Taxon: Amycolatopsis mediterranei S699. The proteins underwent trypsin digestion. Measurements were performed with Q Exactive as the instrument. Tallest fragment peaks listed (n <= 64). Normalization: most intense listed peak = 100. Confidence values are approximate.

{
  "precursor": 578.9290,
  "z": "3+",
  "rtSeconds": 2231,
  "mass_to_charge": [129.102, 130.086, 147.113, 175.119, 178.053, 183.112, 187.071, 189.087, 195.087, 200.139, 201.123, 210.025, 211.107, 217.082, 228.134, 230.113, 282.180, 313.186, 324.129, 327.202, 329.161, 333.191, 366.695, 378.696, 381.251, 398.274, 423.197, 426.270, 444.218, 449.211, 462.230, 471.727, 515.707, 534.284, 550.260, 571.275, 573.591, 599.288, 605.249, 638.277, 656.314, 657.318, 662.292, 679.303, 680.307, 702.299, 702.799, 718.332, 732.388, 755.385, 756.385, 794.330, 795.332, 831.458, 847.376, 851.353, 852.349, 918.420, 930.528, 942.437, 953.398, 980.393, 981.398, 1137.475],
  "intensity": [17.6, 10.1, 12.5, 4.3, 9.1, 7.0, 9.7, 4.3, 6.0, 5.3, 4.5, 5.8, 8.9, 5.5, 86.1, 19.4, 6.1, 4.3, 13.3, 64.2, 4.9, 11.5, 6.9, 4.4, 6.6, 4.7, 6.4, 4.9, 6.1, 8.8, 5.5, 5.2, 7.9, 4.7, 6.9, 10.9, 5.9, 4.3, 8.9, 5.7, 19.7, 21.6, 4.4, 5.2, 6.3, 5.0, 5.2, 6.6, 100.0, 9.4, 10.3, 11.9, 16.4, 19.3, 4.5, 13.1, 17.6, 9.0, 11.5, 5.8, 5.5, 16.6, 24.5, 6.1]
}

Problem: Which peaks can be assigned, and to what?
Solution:
656.31	y5
129.10	y1-H2O
980.39	b8
851.35	b7
147.11	y1
794.33	b6
333.19	y2
130.09	y1-NH3
755.39	y6
449.21	b3
444.22	y3-H2O
462.23	y3
679.30	b5
599.29	y4

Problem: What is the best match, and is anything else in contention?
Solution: RYEETDGEVGHEWK
Confidence in the match: 99%

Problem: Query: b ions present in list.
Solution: b3, b5, b6, b7 and b8.